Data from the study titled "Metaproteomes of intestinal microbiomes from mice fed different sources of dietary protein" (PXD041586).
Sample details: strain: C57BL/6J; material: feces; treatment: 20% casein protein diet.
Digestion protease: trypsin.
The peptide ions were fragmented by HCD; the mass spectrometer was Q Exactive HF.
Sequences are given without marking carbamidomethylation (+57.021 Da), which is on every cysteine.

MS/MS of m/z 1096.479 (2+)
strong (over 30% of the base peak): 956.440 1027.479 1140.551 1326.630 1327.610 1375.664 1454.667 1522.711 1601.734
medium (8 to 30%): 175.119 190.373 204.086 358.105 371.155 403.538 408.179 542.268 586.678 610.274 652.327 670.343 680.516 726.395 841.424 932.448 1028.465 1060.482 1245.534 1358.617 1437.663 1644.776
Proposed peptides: {"EMDSQFQGELADDLAGFYR": "99%"}
Molecular formula: C95H138N24O34S | Calculated monoisotopic mass: 2190.9528 Da | Share of listed intensity explained: 48% | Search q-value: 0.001 | Protein match: Aminopeptidase N (Anpep, P97449) | Specificity: one end was not made by the enzyme
Fragment ions:
  175.12 y1
  358.11 b3-H2O
  542.27 y4
  726.40 y6
  841.42 y7
  956.44 y8
  1027.48 y9
  1140.55 y10
  1326.63 y12
  1437.66 y13-NH3
  1454.67 y13
  1601.73 y14